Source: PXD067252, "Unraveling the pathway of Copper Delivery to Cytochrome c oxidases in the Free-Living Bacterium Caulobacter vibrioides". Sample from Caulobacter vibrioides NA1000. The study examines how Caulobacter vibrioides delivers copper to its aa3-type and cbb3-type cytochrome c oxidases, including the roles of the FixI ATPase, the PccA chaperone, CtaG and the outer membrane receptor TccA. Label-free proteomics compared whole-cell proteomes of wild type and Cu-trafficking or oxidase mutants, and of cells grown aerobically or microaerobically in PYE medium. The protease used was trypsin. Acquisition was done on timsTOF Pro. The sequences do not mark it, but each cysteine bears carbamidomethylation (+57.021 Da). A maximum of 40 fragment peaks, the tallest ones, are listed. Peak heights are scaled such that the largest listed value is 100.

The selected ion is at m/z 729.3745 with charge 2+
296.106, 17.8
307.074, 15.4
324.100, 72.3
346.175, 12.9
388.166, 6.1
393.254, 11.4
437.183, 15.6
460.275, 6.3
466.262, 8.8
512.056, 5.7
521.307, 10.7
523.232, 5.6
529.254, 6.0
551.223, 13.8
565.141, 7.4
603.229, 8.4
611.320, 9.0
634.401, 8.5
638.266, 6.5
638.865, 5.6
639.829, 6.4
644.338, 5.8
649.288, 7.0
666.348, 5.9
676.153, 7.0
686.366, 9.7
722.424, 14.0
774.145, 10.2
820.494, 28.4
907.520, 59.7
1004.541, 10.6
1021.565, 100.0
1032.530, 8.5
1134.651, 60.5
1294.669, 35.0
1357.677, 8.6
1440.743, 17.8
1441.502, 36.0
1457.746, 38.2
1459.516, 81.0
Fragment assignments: a2+ (296.11) | b2+ (324.10) | int. CIN (388.17) | y3+ (393.25) | b3+ (437.18) | y4+ (521.31) | a4+ (523.23) | b4+ (551.22) | y5+ (634.40) | b5+ (638.27) | y7+ (820.49) | y8+ (907.52) | y9-NH3+ (1004.54) | y9+ (1021.57) | y10+ (1134.65) | y11+ (1294.67) | prec+ (1457.75)
Peptide call: YCINSVSLQFVK
Conf.: 99%
Next best: none in contention
Error: -2.7 ppm
Share of listed intensity explained: 62%
Backbone bonds with an ion: 8 of 11
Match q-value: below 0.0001
Source protein: Peptide methionine sulfoxide reductase MsrB (msrB, B8GY23)
Residues the ladder does not order: V6-S7, F10-K12